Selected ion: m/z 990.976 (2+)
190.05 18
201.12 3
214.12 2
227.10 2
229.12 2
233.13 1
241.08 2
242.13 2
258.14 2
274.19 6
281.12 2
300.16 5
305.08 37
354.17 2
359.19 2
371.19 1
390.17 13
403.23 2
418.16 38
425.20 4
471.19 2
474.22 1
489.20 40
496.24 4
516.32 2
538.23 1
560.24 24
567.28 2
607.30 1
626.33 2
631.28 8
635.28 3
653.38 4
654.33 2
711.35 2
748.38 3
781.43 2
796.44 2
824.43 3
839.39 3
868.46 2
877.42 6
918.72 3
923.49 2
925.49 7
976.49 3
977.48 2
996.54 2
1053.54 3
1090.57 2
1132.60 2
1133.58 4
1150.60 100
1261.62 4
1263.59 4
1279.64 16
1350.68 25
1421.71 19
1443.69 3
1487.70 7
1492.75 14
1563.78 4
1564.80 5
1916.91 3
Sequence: (+42.01)-M(+15.99)DLAAAAEPGAGSQHLEVR
Estimated probability: 99%
Modified residues: acetylation on the N-terminus and oxidation on M1
Theoretical neutral mass: 1979.9371 Da
Backbone bonds with an ion: 16 of 18
Source protein: DNA replication licensing factor MCM6 (MCM6, Q14566)
Precursor neutral mass: 1979.937 Da
Residues whose order the peaks leave open: G10-A11, V18-R19
Identified fragments: 1150.60 -> y11, 489.20 -> b4, 418.16 -> b3, 305.08 -> b2, 1350.68 -> y13, 560.24 -> b5, 1421.71 -> y14, 190.05 -> b1, 1279.64 -> y12, 1492.75 -> y15, 390.17 -> a3, 631.28 -> b6, 925.49 -> y8, 274.19 -> y2, 300.16 -> DLA internal, 1564.80 -> y16 13C, 653.38 -> y5, 1261.62 -> y12-H2O, 496.24 -> b5-CH4SO, 1133.58 -> y11-NH3, 1563.78 -> y16, 425.20 -> b4-CH4SO, 1053.54 -> y10, 201.12 -> DL-CO internal, 354.17 -> b3-CH4SO, 516.32 -> y4, 229.12 -> DL internal, 403.23 -> y3, 1132.60 -> y11-H2O, 241.08 -> b2-CH4SO, 868.46 -> y7, 567.28 -> y11-NH3++, 471.19 -> b4-H2O, 781.43 -> y6, 214.12 -> AAA internal, 227.10 -> EP internal, 371.19 -> DLAA internal

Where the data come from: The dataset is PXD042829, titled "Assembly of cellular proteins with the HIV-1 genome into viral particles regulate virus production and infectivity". The biological material was derived from Homo sapiens. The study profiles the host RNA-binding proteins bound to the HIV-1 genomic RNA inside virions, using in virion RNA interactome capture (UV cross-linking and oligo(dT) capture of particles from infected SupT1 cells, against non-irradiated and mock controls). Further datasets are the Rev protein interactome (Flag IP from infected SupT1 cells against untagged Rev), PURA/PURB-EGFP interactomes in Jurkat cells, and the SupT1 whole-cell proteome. Experimental condition: strain: SupT1; material: Flag immunoprecipitate from cell lysate. Proteins were digested with trypsin. The experiment used Q Exactive as its mass spectrometer. The peak lists were processed by MaxQuant, which moves fragments of known charge to their 1+ m/z.